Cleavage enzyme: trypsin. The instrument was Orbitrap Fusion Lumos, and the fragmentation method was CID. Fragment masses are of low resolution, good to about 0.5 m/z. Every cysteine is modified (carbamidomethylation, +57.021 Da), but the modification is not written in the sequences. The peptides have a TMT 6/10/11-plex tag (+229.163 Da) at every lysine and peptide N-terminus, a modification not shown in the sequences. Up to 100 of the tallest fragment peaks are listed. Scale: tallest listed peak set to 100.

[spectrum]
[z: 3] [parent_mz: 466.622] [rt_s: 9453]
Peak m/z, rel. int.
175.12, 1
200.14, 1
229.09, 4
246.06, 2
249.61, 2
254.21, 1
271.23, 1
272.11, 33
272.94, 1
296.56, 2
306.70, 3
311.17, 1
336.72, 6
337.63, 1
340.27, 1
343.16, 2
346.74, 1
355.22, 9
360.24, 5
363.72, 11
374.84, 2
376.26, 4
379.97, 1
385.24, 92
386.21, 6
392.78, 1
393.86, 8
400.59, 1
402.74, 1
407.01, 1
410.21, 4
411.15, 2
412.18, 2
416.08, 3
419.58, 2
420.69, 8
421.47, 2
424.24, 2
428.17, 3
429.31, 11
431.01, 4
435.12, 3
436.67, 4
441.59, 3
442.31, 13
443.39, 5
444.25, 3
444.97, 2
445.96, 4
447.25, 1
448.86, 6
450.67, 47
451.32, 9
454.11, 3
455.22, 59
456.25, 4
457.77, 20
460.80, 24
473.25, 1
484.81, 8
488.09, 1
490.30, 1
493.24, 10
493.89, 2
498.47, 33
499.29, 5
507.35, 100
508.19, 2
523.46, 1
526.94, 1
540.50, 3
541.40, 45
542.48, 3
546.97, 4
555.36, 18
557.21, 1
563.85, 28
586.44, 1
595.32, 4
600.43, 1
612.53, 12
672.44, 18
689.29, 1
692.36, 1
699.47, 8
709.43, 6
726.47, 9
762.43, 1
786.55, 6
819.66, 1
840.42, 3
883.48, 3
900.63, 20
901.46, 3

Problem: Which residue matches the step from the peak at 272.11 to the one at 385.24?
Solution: The gap equals 113.13 and corresponds to leucine or isoleucine (L/I), which has a residue mass of 113.08.

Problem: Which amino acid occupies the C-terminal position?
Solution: The residue is arginine (R).

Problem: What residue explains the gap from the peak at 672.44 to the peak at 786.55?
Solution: It works out to 114.11, which fits asparagine (N) (residue mass 114.04).

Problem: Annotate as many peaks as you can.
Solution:
y(2) +PR: 272.11
y(3) +L: 385.24
y(5)²⁺ +NL: 306.70
y(6) +N: 726.47
y(6)²⁺: 363.72
y(7)²⁺ +M: 429.31
b(2) +IV: 442.31
b(3) +V: 541.40
b(4) +M: 672.44
b(5) +N: 786.55
b(5)²⁺: 393.86
b(6) +N: 900.63
b(6)²⁺: 450.67
b(7)²⁺ +L: 507.35
b(8)²⁺ +L: 563.85
y(6)-NH3: 709.43
b(6)-NH3: 883.48
y(4) or b(7)-H2O²⁺: 498.47
b(9)²⁺ or y(5): 612.53
prec-H2O³⁺: 460.80
y(3) iso1: 386.21
b(2) iso1: 443.39
b(3) iso1: 542.48
b(6) iso1: 901.46

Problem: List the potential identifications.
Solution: IVVMNNLLPR - 99%

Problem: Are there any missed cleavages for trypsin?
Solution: No site was missed.

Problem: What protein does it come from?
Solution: Phosphatidylinositol 4-phosphate 5-kinase type-1 alpha (PIP5K1A, Q99755), residues 241 to 250 (not unique: other genes encoding it, 1).

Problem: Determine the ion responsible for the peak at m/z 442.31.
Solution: Peak m/z 442.31 -> b(2): the first 2 residues (IV), charge 1+.